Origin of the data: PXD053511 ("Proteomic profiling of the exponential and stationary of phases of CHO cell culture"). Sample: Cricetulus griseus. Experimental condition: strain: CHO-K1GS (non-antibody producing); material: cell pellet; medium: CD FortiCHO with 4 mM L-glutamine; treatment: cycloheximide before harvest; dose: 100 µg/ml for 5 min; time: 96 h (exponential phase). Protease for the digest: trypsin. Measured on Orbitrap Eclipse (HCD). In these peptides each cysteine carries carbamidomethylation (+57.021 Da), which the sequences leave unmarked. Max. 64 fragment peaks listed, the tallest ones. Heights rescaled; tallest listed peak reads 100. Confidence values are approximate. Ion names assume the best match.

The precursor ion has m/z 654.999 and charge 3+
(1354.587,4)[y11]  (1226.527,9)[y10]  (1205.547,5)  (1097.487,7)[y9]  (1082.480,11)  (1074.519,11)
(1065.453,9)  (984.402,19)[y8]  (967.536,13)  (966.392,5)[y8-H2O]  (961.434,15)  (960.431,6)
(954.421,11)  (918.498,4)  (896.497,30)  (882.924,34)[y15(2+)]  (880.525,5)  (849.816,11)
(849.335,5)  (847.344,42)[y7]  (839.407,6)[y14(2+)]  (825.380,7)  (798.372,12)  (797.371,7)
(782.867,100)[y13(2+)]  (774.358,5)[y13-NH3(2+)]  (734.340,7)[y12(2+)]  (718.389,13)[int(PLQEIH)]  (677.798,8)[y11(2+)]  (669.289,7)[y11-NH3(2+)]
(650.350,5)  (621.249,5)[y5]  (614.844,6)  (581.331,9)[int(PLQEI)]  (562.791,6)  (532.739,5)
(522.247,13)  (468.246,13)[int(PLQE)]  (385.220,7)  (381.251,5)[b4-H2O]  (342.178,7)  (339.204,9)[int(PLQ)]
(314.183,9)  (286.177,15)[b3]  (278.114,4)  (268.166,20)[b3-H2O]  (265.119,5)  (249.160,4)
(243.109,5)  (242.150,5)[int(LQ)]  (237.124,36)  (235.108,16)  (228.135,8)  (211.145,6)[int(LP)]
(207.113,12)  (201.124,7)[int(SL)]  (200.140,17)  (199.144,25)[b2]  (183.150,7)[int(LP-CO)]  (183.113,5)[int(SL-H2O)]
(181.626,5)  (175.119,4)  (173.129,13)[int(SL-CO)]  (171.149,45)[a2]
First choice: VVSLPLQEIHPECGPCK
Confidence: 99%
Modified residues: only the fixed ones | Intensity explained: 58% | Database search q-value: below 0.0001 | Order taken from the database: P11-E12, C13-K17